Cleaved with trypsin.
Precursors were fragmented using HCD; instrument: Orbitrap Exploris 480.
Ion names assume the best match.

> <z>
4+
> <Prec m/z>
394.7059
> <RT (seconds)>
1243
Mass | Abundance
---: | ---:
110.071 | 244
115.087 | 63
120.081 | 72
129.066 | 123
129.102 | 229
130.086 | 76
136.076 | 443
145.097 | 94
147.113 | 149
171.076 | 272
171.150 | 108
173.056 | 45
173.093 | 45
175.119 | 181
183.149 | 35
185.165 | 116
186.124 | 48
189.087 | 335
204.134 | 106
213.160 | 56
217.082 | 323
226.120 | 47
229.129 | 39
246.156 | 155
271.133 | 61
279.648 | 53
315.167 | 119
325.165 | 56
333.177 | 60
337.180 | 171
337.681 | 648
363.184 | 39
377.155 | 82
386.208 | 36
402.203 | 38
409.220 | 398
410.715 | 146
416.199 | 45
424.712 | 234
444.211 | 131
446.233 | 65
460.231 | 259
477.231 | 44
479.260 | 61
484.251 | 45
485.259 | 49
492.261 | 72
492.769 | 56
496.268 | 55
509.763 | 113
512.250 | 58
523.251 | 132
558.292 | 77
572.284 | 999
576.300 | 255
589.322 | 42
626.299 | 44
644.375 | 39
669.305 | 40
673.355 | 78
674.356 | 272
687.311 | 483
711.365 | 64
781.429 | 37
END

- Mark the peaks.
  147.113 = y1; 204.134 = y2; 333.177 = y3; 558.292 = y5; 279.648 = y5²⁺; 711.365 = b6; 424.712 = b7²⁺; 460.231 = b8²⁺; 509.763 = b9²⁺; 477.231 = b13³⁺; 129.102 = y1-H2O; 130.086 = y1-NH3; 186.124 = y2-H2O; 315.167 = y3-H2O; 444.211 = y4-NH3; 271.133 = y5-NH3²⁺; 416.199 = b7-NH3²⁺; 110.071 = imm. H; 120.081 = imm. F

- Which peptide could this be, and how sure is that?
  1. AQHVFQHAVPQEGK | near certain

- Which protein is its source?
  Bleomycin hydrolase (BLMH, Q13867), residues 49 to 62.

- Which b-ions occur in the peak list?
  b6, b7, b8, b9 and b13.